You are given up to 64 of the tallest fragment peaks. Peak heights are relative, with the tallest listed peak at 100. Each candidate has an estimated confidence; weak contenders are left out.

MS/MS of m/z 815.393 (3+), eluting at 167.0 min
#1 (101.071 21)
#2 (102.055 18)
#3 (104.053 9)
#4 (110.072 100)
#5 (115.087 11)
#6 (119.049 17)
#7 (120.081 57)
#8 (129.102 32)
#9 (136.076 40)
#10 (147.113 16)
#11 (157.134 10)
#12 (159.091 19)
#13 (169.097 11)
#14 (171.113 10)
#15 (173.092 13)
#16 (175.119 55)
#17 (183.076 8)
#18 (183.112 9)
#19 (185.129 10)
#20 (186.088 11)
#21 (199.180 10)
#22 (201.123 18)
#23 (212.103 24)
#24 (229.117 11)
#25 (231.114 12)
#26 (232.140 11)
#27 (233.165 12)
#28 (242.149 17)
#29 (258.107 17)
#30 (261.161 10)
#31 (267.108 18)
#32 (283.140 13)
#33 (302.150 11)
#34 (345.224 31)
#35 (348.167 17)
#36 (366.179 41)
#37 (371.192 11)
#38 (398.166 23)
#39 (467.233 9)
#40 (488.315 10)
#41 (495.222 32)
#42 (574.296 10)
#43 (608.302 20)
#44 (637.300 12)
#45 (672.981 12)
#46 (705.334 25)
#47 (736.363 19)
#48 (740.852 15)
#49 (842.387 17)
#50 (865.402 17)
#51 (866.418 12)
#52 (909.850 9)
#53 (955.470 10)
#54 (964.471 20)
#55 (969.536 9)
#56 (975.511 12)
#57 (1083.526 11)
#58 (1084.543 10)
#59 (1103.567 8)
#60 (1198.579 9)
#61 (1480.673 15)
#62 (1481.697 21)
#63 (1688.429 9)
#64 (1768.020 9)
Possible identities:
  DIHELQEVPNADGALHMNDIGR | 99%
Formula: C102H162N32O36S
Calculated monoisotopic mass: 2443.1550 Da
Protein match: sulfate adenylyltransferase (cysN, A0ABR4R9N5)
Residues: 371-392
Species: Bordetella bronchiseptica
Residues the ladder does not order: D1-I2, P9-A11, G13-A14, N18-D19
Annotated peaks: {"imm. Q": 101.071, "imm. E": 102.055, "imm. M": 104.053, "imm. H": 110.072, "int AL-CO": 157.134, "int IG": 171.113, "y1": 175.119, "int AL": 185.129, "int NA": 186.088, "a2": 201.123, "int PN": 212.103, "b2": 229.117, "y2": 232.140, "int LQ": 242.149, "int QE": 258.107, "int HE": 267.108, "int PNA": 283.140, "y3": 345.224, "b3-H2O": 348.167, "b3": 366.179, "int ELQ": 371.192, "int PNAD": 398.166, "b4": 495.222, "y5": 574.296, "b5": 608.302, "y6": 705.334, "b6": 736.363, "y14²⁺": 740.852, "y7": 842.387, "b7": 865.402, "y8": 955.470, "b8": 964.471, "y10": 1083.526, "y11": 1198.579, "y14": 1480.673}

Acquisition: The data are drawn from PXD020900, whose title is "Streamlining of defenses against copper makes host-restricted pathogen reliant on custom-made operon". The sample analysed here came from Bordetella bronchiseptica. Conditions of this sample: material: cells; medium: Stainer-Scholte medium. Proteolytic enzyme: trypsin. Note that the instrument was Q Exactive.